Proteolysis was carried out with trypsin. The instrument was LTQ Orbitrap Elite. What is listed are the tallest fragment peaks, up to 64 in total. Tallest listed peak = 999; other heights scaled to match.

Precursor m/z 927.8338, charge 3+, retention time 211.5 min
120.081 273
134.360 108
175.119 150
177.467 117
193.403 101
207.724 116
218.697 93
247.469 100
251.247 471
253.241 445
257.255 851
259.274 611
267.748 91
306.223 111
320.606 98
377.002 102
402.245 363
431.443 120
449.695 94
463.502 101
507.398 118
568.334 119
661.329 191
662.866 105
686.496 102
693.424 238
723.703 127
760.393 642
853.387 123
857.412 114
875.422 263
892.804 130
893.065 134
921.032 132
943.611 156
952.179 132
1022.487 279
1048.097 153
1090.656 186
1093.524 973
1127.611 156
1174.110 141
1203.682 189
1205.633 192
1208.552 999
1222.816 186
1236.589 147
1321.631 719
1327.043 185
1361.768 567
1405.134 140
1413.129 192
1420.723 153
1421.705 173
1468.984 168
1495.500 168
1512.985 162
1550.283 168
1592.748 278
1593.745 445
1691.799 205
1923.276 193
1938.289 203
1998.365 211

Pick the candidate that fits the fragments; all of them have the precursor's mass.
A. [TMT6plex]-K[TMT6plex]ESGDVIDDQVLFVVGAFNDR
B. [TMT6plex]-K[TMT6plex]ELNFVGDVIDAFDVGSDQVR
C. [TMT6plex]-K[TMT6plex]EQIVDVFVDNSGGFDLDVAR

Choice B, [TMT6plex]-K[TMT6plex]ELNFVGDVIDAFDVGSDQVR. Compare the matched b and y ions: 1 for A, 15 for B and 1 for C.

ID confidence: confident, 99%
Fragment assignments: 1208.552: y11+, 1093.524: y10+, 1321.631: y12+, 760.393: y7+, 1361.768: b8+, 1593.745: y15+ isotope, 402.245: y3+, 1022.487: y9+, 1592.748: y15+, 120.081: imm(F), 875.422: y8+, 1691.799: y16+, 661.329: y6+, 1090.656: b5+, 943.611: b4+, 1420.723: y13+, 175.119: y1+, 857.412: y8-H2O+